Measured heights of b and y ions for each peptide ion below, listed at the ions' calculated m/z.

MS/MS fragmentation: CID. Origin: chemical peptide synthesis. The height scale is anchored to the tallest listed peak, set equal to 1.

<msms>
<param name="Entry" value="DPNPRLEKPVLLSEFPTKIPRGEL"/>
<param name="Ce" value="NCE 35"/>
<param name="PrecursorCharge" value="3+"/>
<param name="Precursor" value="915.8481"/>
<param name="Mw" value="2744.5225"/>
<mass_to_charge>571.3198 579.3375 684.4039 1010.5993 1031.5702 1157.6677</mass_to_charge>
<ab>0.200 0.400 0.200 1.000 0.200 0.400</ab>
<assignment>"y5" "y10++" "y6" "y9" "b18++" "y10"</assignment>
</msms>

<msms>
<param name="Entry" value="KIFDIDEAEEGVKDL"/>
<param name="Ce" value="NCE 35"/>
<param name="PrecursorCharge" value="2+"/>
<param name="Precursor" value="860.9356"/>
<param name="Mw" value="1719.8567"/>
<mass_to_charge>375.2238 389.2547 466.7398 474.2922 495.2429 504.2816 531.3137 595.7824 609.2985 617.3657 624.2932 660.3563 673.8273 732.3926 737.8748 740.3461 789.3989 795.3883 932.4724 989.4786 1061.5150 1104.5055 1190.5576 1217.5896 1247.5790 1332.6166 1346.6475 1479.6849 1592.7690</mass_to_charge>
<ab>0.200 0.010 0.010 0.020 0.010 0.140 0.080 0.010 0.010 0.140 0.030 0.120 0.030 0.150 0.050 0.020 0.120 1.000 0.170 0.160 0.120 0.170 0.120 0.160 0.070 0.070 0.400 0.180 0.090</ab>
<assignment>"y3" "b3" "b8++" "y4" "y9++" "b4" "y5" "b10++" "y11++" "b5" "b11++" "y6" "b12++" "b6" "b13++" "y13++" "y7" "b14++" "b8" "y9" "b9" "y10" "b10" "y11" "b11" "y12" "b12" "y13" "y14"</assignment>
</msms>

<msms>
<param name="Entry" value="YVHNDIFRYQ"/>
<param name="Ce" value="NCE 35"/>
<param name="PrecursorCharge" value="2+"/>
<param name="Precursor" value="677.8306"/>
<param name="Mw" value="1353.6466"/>
<mass_to_charge>263.1390 310.1397 400.1979 466.2408 514.2408 523.2643 546.7647 596.2989 604.7960 613.3093 629.2678 726.3933 742.3519 841.4203 889.4203 955.4632 1045.5214 1092.5221 1208.5847</mass_to_charge>
<ab>0.010 0.030 0.100 0.080 0.040 0.060 1.000 0.070 0.130 0.150 0.070 0.120 0.080 0.120 0.060 0.290 0.070 0.060 0.040</ab>
<assignment>"b2" "y2" "b3" "y3" "b4" "b8++" "y8++" "y9++" "b9++" "y4" "b5" "y5" "b6" "y6" "b7" "y7" "b8" "y8" "b9"</assignment>
</msms>

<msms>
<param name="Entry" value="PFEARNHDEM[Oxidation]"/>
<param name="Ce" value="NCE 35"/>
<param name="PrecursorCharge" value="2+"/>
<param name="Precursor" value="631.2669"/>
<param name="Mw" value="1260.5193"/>
<mass_to_charge>245.1284 295.0958 374.1711 410.1228 426.7092 445.2082 484.2227 509.2064 547.1817 548.7440 582.7405 601.3093 661.2246 715.3522 817.3257 852.4111 888.3629 967.4380 1017.4055 1096.4806 1164.4739</mass_to_charge>
<ab>0.116 0.093 0.163 0.070 0.047 0.047 0.465 0.116 0.093 1.000 0.256 0.140 0.070 0.093 0.070 0.326 0.186 0.442 0.186 0.047 0.023</ab>
<assignment>"b2" "y2" "b3" "y3" "b7++" "b4" "b8++" "y8++" "y4" "b9++" "y9++" "b5" "y5" "b6" "y6" "b7" "y7" "b8" "y8" "b9" "y9"</assignment>
</msms>

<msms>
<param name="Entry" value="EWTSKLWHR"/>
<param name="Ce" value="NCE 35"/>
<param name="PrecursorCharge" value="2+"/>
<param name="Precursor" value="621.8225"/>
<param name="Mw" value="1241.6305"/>
<mass_to_charge>175.1190 312.1779 316.1292 370.2217 413.7378 417.1768 464.2616 466.2372 498.2572 504.2089 534.7667 557.3013 611.3412 632.3038 739.4362 745.3879 826.4683 927.5159 931.4672 1068.5261</mass_to_charge>
<ab>0.038 0.154 0.077 0.038 0.077 0.038 0.385 0.038 0.500 0.077 0.077 1.000 0.423 0.038 0.154 0.115 0.308 0.385 0.038 0.231</ab>
<assignment>"y1" "y2" "b2" "y5++" "y6++" "b3" "y7++" "b7++" "y3" "b4" "b8++" "y8++" "y4" "b5" "y5" "b6" "y6" "y7" "b7" "b8"</assignment>
</msms>

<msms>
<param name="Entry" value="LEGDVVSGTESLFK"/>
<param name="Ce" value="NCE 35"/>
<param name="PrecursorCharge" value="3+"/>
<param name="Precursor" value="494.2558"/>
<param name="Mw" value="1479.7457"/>
<mass_to_charge>243.1339 294.1812 391.2082 407.2653 415.1823 434.7242 484.2584 514.2507 613.3192 619.8168 623.3399 684.3381 700.3512 724.3876 757.3727 781.4091 868.4411</mass_to_charge>
<ab>0.452 0.065 0.097 0.097 0.226 0.161 0.097 1.000 0.548 0.129 0.065 0.258 0.097 0.032 0.065 0.065 0.097</ab>
<assignment>"b2" "y2" "y7++" "y3" "b4" "y8++" "y9++" "b5" "b6" "y12++" "y5" "y13++" "b7" "y6" "b8" "y7" "y8"</assignment>
</msms>

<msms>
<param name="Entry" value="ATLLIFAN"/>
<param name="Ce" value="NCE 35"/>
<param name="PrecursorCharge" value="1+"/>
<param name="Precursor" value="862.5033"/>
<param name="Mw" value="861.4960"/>
<mass_to_charge>286.1761 351.1663 399.2602 464.2504 512.3442 577.3344 659.4127 690.4185 730.4498 791.4662</mass_to_charge>
<ab>0.047 0.035 0.209 0.128 0.395 0.070 0.582 0.070 1.000 0.023</ab>
<assignment>"b3" "y3" "b4" "y4" "b5" "y5" "b6" "y6" "b7" "y7"</assignment>
</msms>

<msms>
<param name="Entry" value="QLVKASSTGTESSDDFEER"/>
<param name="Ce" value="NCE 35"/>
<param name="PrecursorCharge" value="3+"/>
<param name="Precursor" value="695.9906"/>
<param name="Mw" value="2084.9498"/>
<mass_to_charge>242.1499 304.1616 341.2183 357.7109 405.6669 408.2347 433.2041 436.7455 449.1829 469.3133 487.2693 492.6989 540.3504 551.7906 557.2202 580.2725 595.3066 607.7440 627.3824 636.2548 638.8226 686.7786 695.2995 714.4145 730.2946 753.8495 773.8106 809.3292 810.3264 815.4622 827.3837 872.4836 873.3766 891.9050 897.3585 922.9109 956.4263 973.5313 979.4529 984.3905 1102.5739 1113.4331 1271.5022</mass_to_charge>
<ab>0.061 0.184 0.041 0.041 0.020 0.041 0.204 0.020 0.102 0.184 0.082 0.204 0.082 0.490 0.102 0.388 0.326 0.122 0.102 0.122 0.122 0.571 0.020 0.041 0.082 0.122 0.041 0.102 0.673 0.102 0.082 0.041 0.143 0.102 0.633 0.408 0.143 0.061 0.245 1.000 0.082 0.204 0.020</ab>
<assignment>"b2" "y2" "b3" "b7++" "y6++" "b8++" "y3" "b9++" "y7++" "b4" "b10++" "y8++" "b5" "b11++" "y9++" "y4" "b12++" "y10++" "b6" "y11++" "b13++" "y12++" "y5" "b7" "y13++" "b15++" "y14++" "y15++" "y6" "b8" "b16++" "b9" "y16++" "b17++" "y7" "y17++" "b18++" "b10" "y18++" "y8" "b11" "y9" "y11"</assignment>
</msms>

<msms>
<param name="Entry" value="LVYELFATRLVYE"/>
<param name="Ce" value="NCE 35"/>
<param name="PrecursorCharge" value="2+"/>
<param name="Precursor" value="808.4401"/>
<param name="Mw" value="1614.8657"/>
<mass_to_charge>311.1237 376.2231 410.1922 505.2657 523.2762 547.3057 603.8477 618.3497 620.8323 653.3819 679.3774 702.3639 734.9136 751.8981 765.4182 780.4250 836.4553 851.4622 937.5029 998.5306 1093.6040 1111.6146 1206.6881 1305.7566 1468.8198</mass_to_charge>
<ab>0.570 0.020 0.050 0.020 0.070 0.080 0.170 0.030 0.020 0.410 0.100 0.040 0.640 0.070 0.080 0.110 0.030 0.050 0.050 0.060 0.180 0.030 0.200 1.000 0.010</ab>
<assignment>"y2" "b3" "y3" "b4" "y4" "b9++" "b10++" "b5" "y10++" "b11++" "y5" "y11++" "b12++" "y12++" "b6" "y6" "b7" "y7" "b8" "y8" "b9" "y9" "b10" "b11" "b12"</assignment>
</msms>